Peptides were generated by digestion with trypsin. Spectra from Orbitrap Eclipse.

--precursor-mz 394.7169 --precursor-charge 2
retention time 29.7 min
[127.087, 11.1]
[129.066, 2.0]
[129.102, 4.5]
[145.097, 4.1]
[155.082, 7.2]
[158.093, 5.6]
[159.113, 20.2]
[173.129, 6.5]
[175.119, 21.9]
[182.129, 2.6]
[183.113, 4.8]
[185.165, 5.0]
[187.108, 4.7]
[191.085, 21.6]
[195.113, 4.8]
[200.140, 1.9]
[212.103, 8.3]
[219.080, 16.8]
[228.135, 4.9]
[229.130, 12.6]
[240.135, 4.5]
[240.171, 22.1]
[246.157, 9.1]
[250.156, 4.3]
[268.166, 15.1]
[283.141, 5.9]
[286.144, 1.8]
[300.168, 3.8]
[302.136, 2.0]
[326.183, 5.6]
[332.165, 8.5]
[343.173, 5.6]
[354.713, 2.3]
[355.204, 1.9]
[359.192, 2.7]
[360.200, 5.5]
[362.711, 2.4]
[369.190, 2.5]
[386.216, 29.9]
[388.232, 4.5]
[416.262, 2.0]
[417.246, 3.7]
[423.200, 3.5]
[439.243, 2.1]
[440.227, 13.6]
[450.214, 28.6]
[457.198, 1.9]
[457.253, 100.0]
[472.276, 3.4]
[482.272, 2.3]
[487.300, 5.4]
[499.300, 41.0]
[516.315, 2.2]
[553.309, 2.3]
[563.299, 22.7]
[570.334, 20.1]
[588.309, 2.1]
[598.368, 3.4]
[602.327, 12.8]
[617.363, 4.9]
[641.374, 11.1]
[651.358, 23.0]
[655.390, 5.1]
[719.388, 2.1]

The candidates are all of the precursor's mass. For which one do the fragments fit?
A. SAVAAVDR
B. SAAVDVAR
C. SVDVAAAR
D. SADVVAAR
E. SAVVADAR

Pick C, SVDVAAAR. b and y ions matched to peaks: 1 for A, 2 for B, 7 for C, 3 for D and 2 for E.

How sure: confident
Marked peaks: 158.093 is y1-NH3; 159.113 is a2; 175.119 is y1; 187.108 is b2; 229.130 is y2-NH3; 246.157 is y2; 300.168 is y3-NH3; 302.136 is b3; 388.232 is y4; 487.300 is y5; 602.327 is y6
Looks chimeric with: M(ox)ALPNAR, 2+, precursor 394.71. Ions: 219.080 is b2; 332.165 is b3; 360.200 is y3; 457.253 is y4; 570.334 is y5; 641.374 is y6